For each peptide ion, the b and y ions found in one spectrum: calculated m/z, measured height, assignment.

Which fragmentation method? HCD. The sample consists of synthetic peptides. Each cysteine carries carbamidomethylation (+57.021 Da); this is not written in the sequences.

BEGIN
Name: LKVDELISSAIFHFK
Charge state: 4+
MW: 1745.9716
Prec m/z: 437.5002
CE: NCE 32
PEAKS
m/z=578.31 | ab=100 | assignment=y4+
m/z=691.39 | ab=80 | assignment=y5+
m/z=698.41 | ab=77 | assignment=b6+
m/z=585.32 | ab=72 | assignment=b5+
m/z=431.24 | ab=70 | assignment=y11+++
m/z=431.24 | ab=70 | assignment=y3+
m/z=762.43 | ab=67 | assignment=y6+
m/z=294.18 | ab=62 | assignment=y2+
m/z=849.46 | ab=44 | assignment=y7+
m/z=936.49 | ab=43 | assignment=y8+
m/z=468.75 | ab=40 | assignment=y8++
m/z=147.11 | ab=32 | assignment=y1+
m/z=381.72 | ab=25 | assignment=y6++
m/z=425.23 | ab=21 | assignment=y7++
m/z=456.28 | ab=21 | assignment=b4+
m/z=242.19 | ab=19 | assignment=b2+
m/z=346.20 | ab=17 | assignment=y5++
m/z=341.25 | ab=13 | assignment=b3+
END

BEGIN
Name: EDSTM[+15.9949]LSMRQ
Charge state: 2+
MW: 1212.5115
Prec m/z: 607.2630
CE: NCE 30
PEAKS
m/z=521.25 | ab=100 | assignment=y4+
m/z=634.33 | ab=71 | assignment=y5+
m/z=781.37 | ab=34 | assignment=y6+
m/z=434.22 | ab=25 | assignment=y3+
m/z=303.18 | ab=19 | assignment=y2+
m/z=245.08 | ab=14 | assignment=b2+
m/z=969.45 | ab=14 | assignment=y8+
m/z=882.42 | ab=11 | assignment=y7+
m/z=147.08 | ab=11 | assignment=y1+
m/z=441.71 | ab=8 | assignment=y7++
m/z=391.19 | ab=8 | assignment=y6++
m/z=332.11 | ab=3 | assignment=b3+
m/z=485.23 | ab=3 | assignment=y8++
m/z=1067.45 | ab=2 | assignment=b9+
m/z=580.19 | ab=2 | assignment=b5+
m/z=1084.48 | ab=2 | assignment=y9+
m/z=693.28 | ab=1 | assignment=b6+
m/z=534.23 | ab=1 | assignment=b9++
END

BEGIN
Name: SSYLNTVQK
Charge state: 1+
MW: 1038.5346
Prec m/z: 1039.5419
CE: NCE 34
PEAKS
m/z=338.13 | ab=100 | assignment=b3+
m/z=475.29 | ab=75 | assignment=y4+
m/z=589.33 | ab=74 | assignment=y5+
m/z=374.24 | ab=63 | assignment=y3+
m/z=275.17 | ab=60 | assignment=y2+
m/z=666.31 | ab=57 | assignment=b6+
m/z=451.22 | ab=55 | assignment=b4+
m/z=565.26 | ab=20 | assignment=b5+
m/z=702.41 | ab=20 | assignment=y6+
m/z=865.48 | ab=18 | assignment=y7+
m/z=765.38 | ab=16 | assignment=b7+
m/z=147.11 | ab=11 | assignment=y1+
m/z=952.51 | ab=4 | assignment=y8+
m/z=893.44 | ab=4 | assignment=b8+
m/z=175.07 | ab=2 | assignment=b2+
END

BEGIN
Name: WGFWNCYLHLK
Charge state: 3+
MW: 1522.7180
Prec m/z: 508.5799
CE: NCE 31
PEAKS
m/z=510.34 | ab=100 | assignment=y4+
m/z=397.26 | ab=95 | assignment=y3+
m/z=673.40 | ab=81 | assignment=y5+
m/z=947.48 | ab=62 | assignment=y7+
m/z=833.43 | ab=61 | assignment=y6+
m/z=260.20 | ab=60 | assignment=y2+
m/z=147.11 | ab=43 | assignment=y1+
m/z=244.11 | ab=35 | assignment=b2+
m/z=391.18 | ab=27 | assignment=b3+
m/z=567.28 | ab=24 | assignment=y8++
m/z=417.22 | ab=23 | assignment=y6++
m/z=669.33 | ab=17 | assignment=y10++
m/z=474.24 | ab=16 | assignment=y7++
m/z=1133.56 | ab=16 | assignment=y8+
m/z=640.82 | ab=9 | assignment=y9++
m/z=689.31 | ab=8 | assignment=b10++
m/z=691.30 | ab=7 | assignment=b5+
m/z=337.21 | ab=7 | assignment=y5++
m/z=199.13 | ab=6 | assignment=y3++
m/z=577.26 | ab=5 | assignment=b4+
m/z=255.67 | ab=4 | assignment=y4++
m/z=851.33 | ab=3 | assignment=b6+
END

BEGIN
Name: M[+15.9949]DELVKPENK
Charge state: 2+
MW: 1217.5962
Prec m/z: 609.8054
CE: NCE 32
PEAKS
m/z=487.25 | ab=100 | assignment=y4+
m/z=392.11 | ab=57 | assignment=b3+
m/z=615.35 | ab=53 | assignment=y5+
m/z=263.07 | ab=48 | assignment=b2+
m/z=714.41 | ab=38 | assignment=y6+
m/z=505.20 | ab=37 | assignment=b4+
m/z=261.16 | ab=35 | assignment=y2+
m/z=827.50 | ab=23 | assignment=y7+
m/z=147.11 | ab=17 | assignment=y1+
m/z=604.26 | ab=15 | assignment=b5+
m/z=956.54 | ab=14 | assignment=y8+
m/z=1071.57 | ab=11 | assignment=y9+
m/z=478.77 | ab=9 | assignment=y8++
m/z=958.46 | ab=5 | assignment=b8+
m/z=536.29 | ab=5 | assignment=y9++
m/z=390.20 | ab=4 | assignment=y3+
m/z=414.25 | ab=3 | assignment=y7++
m/z=732.36 | ab=2 | assignment=b6+
END

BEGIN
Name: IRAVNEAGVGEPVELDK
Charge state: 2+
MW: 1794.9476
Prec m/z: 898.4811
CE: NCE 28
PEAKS
m/z=1096.57 | ab=100 | assignment=b11+
m/z=700.39 | ab=61 | assignment=y6+
m/z=262.14 | ab=36 | assignment=y2+
m/z=1421.74 | ab=36 | assignment=b14+
m/z=375.22 | ab=32 | assignment=y3+
m/z=910.51 | ab=29 | assignment=b9+
m/z=504.27 | ab=29 | assignment=y4+
m/z=147.11 | ab=25 | assignment=y1+
m/z=1649.85 | ab=21 | assignment=b16+
m/z=886.45 | ab=19 | assignment=y8+
m/z=1292.70 | ab=19 | assignment=b13+
m/z=1534.82 | ab=14 | assignment=b15+
m/z=811.44 | ab=12 | assignment=b8+
m/z=683.38 | ab=12 | assignment=b6+
m/z=754.42 | ab=12 | assignment=b7+
m/z=967.53 | ab=10 | assignment=b10+
m/z=1113.58 | ab=7 | assignment=y11+
m/z=711.37 | ab=7 | assignment=b14++
m/z=548.79 | ab=6 | assignment=b11++
m/z=597.32 | ab=6 | assignment=b12++
m/z=1042.54 | ab=5 | assignment=y10+
m/z=440.30 | ab=5 | assignment=b4+
m/z=270.19 | ab=4 | assignment=b2+
m/z=603.33 | ab=4 | assignment=y5+
m/z=829.43 | ab=3 | assignment=y7+
m/z=825.43 | ab=3 | assignment=b16++
m/z=1356.66 | ab=3 | assignment=y13+
m/z=646.85 | ab=3 | assignment=b13++
m/z=985.52 | ab=2 | assignment=y9+
m/z=455.76 | ab=2 | assignment=b9++
m/z=484.27 | ab=2 | assignment=b10++
m/z=1526.77 | ab=2 | assignment=y15+
m/z=767.91 | ab=2 | assignment=b15++
m/z=841.94 | ab=2 | assignment=y16++
m/z=1455.73 | ab=2 | assignment=y14+
m/z=1242.62 | ab=1 | assignment=y12+
END